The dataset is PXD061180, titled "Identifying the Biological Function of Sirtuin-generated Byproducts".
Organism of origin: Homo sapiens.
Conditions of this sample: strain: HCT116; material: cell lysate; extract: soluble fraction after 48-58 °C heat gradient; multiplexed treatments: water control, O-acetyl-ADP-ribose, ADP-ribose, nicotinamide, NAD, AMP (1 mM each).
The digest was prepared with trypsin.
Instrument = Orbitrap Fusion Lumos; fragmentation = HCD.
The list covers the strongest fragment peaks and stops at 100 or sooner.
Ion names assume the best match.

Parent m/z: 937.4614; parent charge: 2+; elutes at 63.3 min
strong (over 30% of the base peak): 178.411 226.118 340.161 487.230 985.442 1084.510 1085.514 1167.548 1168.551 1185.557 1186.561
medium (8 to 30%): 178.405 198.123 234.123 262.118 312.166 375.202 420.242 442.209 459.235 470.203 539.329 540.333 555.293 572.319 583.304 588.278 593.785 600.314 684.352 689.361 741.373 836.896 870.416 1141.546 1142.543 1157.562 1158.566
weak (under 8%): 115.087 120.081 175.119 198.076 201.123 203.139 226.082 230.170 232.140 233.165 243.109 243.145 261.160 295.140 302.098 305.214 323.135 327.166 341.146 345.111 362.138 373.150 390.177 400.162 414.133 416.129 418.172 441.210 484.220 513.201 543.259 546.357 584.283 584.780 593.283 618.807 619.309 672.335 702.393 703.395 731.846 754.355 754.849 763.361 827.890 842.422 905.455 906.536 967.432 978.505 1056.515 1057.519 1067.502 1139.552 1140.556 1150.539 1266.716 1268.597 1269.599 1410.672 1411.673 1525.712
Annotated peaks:
y2+ +LA: 203.139
y6+: 689.361
b1+ +[TMTpro]-D: 420.242
b2+ +Y: 583.304
b3+ +T: 684.352
b4+ +G: 741.373
b5+ +E: 870.416
b6+ +D: 985.442
b7+ +V: 1084.510
b8+ +T: 1185.557
b10+ +PQ: 1410.672
y6-NH3+: 672.335
b6-H2O+: 967.432
b8-H2O+: 1167.548
a5+: 842.422
a7+: 1056.515
a8+: 1157.562
int GED: 302.098
int TPQ: 327.166
int PQN: 340.161
int NFL: 375.202
int QNF: 390.177
int TPQN: 441.210
int PQNF: 487.230
int PQNFL: 600.314
immonium F: 120.081
whole tag: 305.214
a7+ isotope: 1057.519
b7+ isotope: 1085.514
a8+ isotope: 1158.566
b8-H2O+ isotope: 1168.551
b8+ isotope: 1186.561
Candidates: {"[TMTpro]-DYTGEDVTPQNFLA": "very high"}
Modified residues: a TMTpro tag on the N-terminus | Mass error: +0.9 ppm | Explained intensity: 60% | Bonds covered: 10 of 13 | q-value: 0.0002 | Neutral mass: 1872.908 Da | Residues the ladder does not order: P9-Q10, N11-F12, L13-A14